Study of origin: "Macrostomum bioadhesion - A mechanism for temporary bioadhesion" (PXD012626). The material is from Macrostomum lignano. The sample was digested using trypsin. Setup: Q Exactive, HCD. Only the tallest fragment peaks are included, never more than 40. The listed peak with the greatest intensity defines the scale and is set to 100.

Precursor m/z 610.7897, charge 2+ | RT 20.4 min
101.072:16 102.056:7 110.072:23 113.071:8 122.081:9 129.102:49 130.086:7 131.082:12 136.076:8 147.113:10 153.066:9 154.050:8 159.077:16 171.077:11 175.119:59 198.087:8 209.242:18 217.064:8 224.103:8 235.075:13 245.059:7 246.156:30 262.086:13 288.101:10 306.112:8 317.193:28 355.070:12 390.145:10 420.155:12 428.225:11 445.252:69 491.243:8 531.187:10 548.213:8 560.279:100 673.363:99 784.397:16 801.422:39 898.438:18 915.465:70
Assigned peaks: 175.12: y(1) +R | 246.16: y(2) +A | 317.19: y(3) +A | 445.25: y(4) +Q | 560.28: y(5) +D | 673.36: y(6) +L | 801.42: y(7) +Q | 915.47: y(8) +N | 159.08: b(2) +AS | 306.11: b(3) +M(ox) | 420.16: b(4) +N | 548.21: b(5) +Q | 428.23: y(4)-NH3 | 784.40: y(7)-NH3 | 898.44: y(8)-NH3 | 288.10: b(3)-H2O | 531.19: b(5)-NH3 | 131.08: a(2) | 217.06: internal SM(ox)-H2O | 235.08: internal SM(ox) | 262.09: internal M(ox)N | 390.15: internal M(ox)NQ | 101.07: imm Q
Rank 1: ASM(ox)NQLDQAAR
Est. probability: 99%
Also possible: none
Mods: oxidation on M3 | Calculated monoisotopic mass: 1219.5615 Da | Intensity explained: 76% | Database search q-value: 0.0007